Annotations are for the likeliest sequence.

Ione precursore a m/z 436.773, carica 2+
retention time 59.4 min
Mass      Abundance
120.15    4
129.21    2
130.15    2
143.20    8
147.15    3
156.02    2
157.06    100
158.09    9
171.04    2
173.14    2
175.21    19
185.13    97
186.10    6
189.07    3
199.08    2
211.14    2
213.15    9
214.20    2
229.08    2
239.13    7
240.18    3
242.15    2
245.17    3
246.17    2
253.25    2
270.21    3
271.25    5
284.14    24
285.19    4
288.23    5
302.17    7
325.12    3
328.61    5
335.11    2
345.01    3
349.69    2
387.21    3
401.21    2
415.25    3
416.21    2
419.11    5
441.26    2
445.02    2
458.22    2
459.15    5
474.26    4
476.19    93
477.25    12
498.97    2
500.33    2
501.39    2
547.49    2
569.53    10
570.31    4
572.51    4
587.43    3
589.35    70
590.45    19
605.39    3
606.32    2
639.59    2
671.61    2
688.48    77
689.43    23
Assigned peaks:
m/z 175.21: y(1)+
m/z 288.23: y(2)+
m/z 419.11: y(3)+
m/z 476.19: y(4)+
m/z 589.35: y(5)+
m/z 688.48: y(6)+
m/z 185.13: b(2)+
m/z 284.14: b(3)+
m/z 270.21: y(2)-H2O+
m/z 271.25: y(2)-NH3+
m/z 157.06: a(2)+
m/z 477.25: y(4)+ M+1
m/z 590.45: y(5)+ M+1
m/z 689.43: y(6)+ M+1
Proposed peptides: {"AIVIGMLR": "firm"}
Modifications: none
Monoisotopic mass: 871.5313 Da
Bond coverage: 6 of 7
Residues the ladder does not order: A1-I2

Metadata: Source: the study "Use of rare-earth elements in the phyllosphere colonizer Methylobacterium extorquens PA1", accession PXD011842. Organism of origin: Methylorubrum extorquens PA1. Recorded for this sample: strain: PA1; material: bacterial cells. Proteins were proteolysed with trypsin. Acquired on Orbitrap Fusion with HCD. The fragment scans are low resolution (about ±0.5 m/z).